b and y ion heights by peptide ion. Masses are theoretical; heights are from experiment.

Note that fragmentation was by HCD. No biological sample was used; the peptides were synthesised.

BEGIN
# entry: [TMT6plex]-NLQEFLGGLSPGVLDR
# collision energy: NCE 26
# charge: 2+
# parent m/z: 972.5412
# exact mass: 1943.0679
m/e  I(rel)  ion
175.119  999  y1
290.146  60  y2
344.213  300  b1
403.230  110  y3
457.297  320  b2
502.298  20  y4
559.320  30  y5
585.356  290  b3
656.373  410  y6
714.398  380  b4
743.405  250  y7
744.396  80  y14++
856.489  60  y8
861.467  280  b5
913.510  130  y9
970.532  400  y10
974.551  390  b6
1031.572  120  b7
1083.616  160  y11
1088.594  80  b8
1201.678  230  b9
1230.684  210  y12
1288.710  290  b10
1359.727  110  y13
1487.785  120  y14
1769.964  210  b15
END

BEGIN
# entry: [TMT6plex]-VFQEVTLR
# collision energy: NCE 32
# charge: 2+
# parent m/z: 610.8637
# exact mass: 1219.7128
m/e  I(rel)  ion
175.119  879  y1
288.203  100  y2
329.239  619  b1
389.251  70  y3
476.307  230  b2
488.319  460  y4
604.366  350  b3
617.362  100  y5
733.408  999  b4
745.420  210  y6
832.477  549  b5
892.489  989  y7
933.524  609  b6
1046.608  330  b7
END

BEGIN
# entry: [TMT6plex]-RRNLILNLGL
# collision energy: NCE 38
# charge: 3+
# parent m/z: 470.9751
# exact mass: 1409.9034
m/e  I(rel)  ion
132.102  170  y1
189.123  130  y2
271.690  10  b2++
328.711  30  b3++
385.253  40  b4++
441.795  90  b5++
498.337  150  b6++
542.372  30  b2
555.359  999  b7++
611.901  40  b8++
640.412  70  b9++
END

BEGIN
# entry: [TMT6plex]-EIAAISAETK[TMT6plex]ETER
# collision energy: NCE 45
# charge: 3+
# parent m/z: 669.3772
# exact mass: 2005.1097
m/e  I(rel)  ion
175.119  689  y1
203.108  20  y3++
304.162  80  y2
359.213  999  b1
405.209  220  y3
472.297  509  b2
496.782  50  y6++
534.252  80  y4
543.334  959  b3
561.304  10  y7++
596.822  10  y8++
614.371  989  b4
640.338  30  y9++
696.880  30  y10++
727.455  220  b5
732.399  30  y11++
736.940  10  b10++
767.917  40  y12++
814.487  120  b6
824.459  20  y13++
885.524  50  b7
891.510  30  y5
916.506  20  b13++
992.557  80  y6
1014.567  60  b8
1115.615  30  b9
1121.600  50  y7
1192.637  60  y8
1279.669  180  y9
1392.753  60  y10
1463.790  60  y11
1534.827  50  y12
1647.911  10  y13
END

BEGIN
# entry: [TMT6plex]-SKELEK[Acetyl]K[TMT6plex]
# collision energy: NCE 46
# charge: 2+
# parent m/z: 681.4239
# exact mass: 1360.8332
m/e  I(rel)  ion
376.276  999  y1
445.297  300  b2
546.381  400  y2
574.340  519  b3
675.424  140  y3
687.424  280  b4
788.508  210  y4
816.466  230  b5
917.551  120  y5
986.572  100  b6
END

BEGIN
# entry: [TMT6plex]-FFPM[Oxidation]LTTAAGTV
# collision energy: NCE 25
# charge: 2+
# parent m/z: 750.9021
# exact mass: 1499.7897
m/e  I(rel)  ion
219.134  611  y2
276.155  222  y3
768.395  389  b4
881.479  666  b5
982.527  666  b6
1083.575  666  b7
1154.612  999  b8
1225.649  943  b9
1282.670  278  b10
END

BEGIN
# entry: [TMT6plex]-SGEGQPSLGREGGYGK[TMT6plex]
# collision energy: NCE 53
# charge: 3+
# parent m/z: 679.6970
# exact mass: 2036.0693
m/e  I(rel)  ion
317.202  519  b1
374.224  500  b2
376.276  220  y1
433.297  500  y2
498.277  100  y7++
503.266  999  b3
560.288  779  b4
596.361  90  y3
653.382  70  y4
688.346  679  b5
710.403  150  y5
785.399  30  b6
839.446  80  y6
872.431  90  b7
END

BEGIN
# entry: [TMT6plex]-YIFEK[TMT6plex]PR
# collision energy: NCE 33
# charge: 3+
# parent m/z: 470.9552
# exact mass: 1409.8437
m/e  I(rel)  ion
175.119  250  y1
272.172  250  y2
315.218  500  y3++
393.234  125  b1
506.318  250  b2
509.816  125  y6++
570.347  999  b5++
618.873  125  b6++
782.429  250  b4
END

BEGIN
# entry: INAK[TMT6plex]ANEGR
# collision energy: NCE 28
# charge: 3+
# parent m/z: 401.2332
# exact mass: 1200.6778
m/e  I(rel)  ion
175.119  30  y1
228.134  130  b2
232.140  100  y2
299.171  40  b3
328.718  40  b4++
361.183  60  y3
452.264  270  y6++
475.226  110  y4
487.783  749  y7++
544.804  999  y8++
546.263  250  y5
END

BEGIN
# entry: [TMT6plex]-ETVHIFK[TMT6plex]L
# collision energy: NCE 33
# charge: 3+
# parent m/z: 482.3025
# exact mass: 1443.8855
m/e  I(rel)  ion
132.102  10  y1
348.698  999  b4++
405.240  140  b5++
443.789  70  y5++
460.260  260  b2
478.774  40  b6++
489.360  330  y2
493.323  30  y6++
559.329  729  b3
636.428  719  y3
696.388  230  b4
749.512  220  y4
809.472  10  b5
END

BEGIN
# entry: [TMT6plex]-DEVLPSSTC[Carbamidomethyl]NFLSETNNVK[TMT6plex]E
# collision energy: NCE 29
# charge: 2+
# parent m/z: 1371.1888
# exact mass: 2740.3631
m/e  I(rel)  ion
345.197  200  b1
474.240  250  b2
505.318  180  y2
573.308  450  b3
604.387  180  y3
686.392  999  b4
718.430  110  y4
783.445  40  b5
832.473  50  y5
870.477  70  b6
933.520  110  y6
957.509  50  b7
1028.496  80  y16++
1058.557  40  b8
1062.563  50  y7
1149.595  170  y8
1199.094  30  y19++
1262.679  70  y9
1297.662  40  b19++
1409.747  40  y10
1479.699  40  b11
1592.783  30  b12
END